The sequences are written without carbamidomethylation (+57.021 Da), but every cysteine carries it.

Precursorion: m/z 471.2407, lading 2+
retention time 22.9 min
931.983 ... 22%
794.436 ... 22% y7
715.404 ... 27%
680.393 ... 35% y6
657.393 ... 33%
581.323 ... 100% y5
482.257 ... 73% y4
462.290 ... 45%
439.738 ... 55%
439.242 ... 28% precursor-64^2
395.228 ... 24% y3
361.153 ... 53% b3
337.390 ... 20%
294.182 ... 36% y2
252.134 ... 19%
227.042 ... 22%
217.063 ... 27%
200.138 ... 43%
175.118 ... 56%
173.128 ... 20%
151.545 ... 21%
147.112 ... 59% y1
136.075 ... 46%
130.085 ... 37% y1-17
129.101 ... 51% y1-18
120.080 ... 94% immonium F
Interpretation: M[+15.9949]NVVSTFK - 0.99
Modifications: oxidation on M1
Calculated monoisotopic mass: 940.4688 Da
Precursor mass error: -2.1 ppm
Bonds covered: 7 of 7
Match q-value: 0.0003
Protein: Ataxin-2 homolog (atx-2, G5ED29)
Residues: 171-178
Order not fixed by the main ion series: none

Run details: Source species: Caenorhabditis elegans. The sample: material: embryos; treatment: heat stress (26 °C); extract: GFP-Trap immunoprecipitation. The digest was prepared with trypsin. The instrument in this experiment was Orbitrap Exploris 480; ions were fragmented by HCD.